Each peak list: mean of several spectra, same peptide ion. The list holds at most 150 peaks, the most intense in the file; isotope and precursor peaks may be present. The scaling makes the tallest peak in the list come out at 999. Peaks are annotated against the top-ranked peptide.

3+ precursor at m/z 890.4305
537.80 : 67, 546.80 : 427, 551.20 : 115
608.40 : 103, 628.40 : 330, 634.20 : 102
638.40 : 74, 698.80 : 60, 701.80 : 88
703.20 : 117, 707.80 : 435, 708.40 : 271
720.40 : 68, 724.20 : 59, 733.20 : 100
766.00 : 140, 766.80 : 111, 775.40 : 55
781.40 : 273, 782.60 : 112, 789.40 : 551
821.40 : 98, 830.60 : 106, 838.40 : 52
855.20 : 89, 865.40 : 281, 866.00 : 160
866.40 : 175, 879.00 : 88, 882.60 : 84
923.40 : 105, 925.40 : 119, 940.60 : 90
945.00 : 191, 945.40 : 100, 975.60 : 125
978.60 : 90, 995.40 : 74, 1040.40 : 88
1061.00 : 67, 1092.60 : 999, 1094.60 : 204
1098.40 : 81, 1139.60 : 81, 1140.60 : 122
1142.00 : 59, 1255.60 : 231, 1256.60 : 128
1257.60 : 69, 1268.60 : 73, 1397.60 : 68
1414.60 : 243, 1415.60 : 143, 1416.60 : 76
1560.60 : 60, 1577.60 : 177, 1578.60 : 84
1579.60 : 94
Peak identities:
mz,ion
546.80,y9²⁺
551.20,y4
628.40,y10²⁺
634.20,b11²⁺
698.80,b12-H2O²⁺
701.80,y11²⁺
703.20,b6-NH3
707.80,b12²⁺
720.40,b6
766.00,y12²⁺
781.40,y6
782.60,y6+i
789.40,b13²⁺
865.40,y14²⁺
923.40,b8-NH3
940.60,b8
945.00,b16²⁺
975.60,y16²⁺
1040.40,y17²⁺
1092.60,y9
1139.60,b10
1142.00,b19²⁺
1255.60,y10
1256.60,y10+i
1397.60,b12-NH3
1414.60,b12
1415.60,b12+i
1560.60,b13-NH3
1577.60,b13
1578.60,b13+i
Candidate: IYSLNEGYAQQFYPDVTEYLQK
Reliability: good, 90%
Modifications: none
Elemental formula: C124H177N27O39
Calculated mass: 2668.2697 Da
Explained intensity: 68%
Bond coverage: 10 of 21

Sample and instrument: Origin (species): Danio rerio. Tandem mass spectra were obtained by CID. Fragment tolerance: 0.5 m/z.